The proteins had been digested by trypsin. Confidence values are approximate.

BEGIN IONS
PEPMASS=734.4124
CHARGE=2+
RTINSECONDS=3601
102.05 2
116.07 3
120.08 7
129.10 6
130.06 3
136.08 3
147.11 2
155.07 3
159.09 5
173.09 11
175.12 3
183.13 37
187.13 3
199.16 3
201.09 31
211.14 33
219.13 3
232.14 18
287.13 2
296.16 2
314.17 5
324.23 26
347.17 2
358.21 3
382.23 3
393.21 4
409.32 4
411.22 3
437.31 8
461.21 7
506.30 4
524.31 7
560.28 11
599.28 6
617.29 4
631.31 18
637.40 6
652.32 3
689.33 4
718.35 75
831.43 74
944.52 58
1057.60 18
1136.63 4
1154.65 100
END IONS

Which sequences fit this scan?
EALPLLLSAVNDGR
Reliability: very high, 99%

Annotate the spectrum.
175.12,y1
232.14,y2
347.17,y3
461.21,y4
560.28,y5
631.31,y6
718.35,y7
831.43,y8
944.52,y9
1057.60,y10
1154.65,y11
201.09,b2
314.17,b3
411.22,b4
524.31,b5
1136.63,y11-H2O
296.16,b3-H2O
393.21,b4-H2O
506.30,b5-H2O
102.05,a1
173.09,a2
211.14,internal LP
324.23,internal LPL
437.31,internal LPLL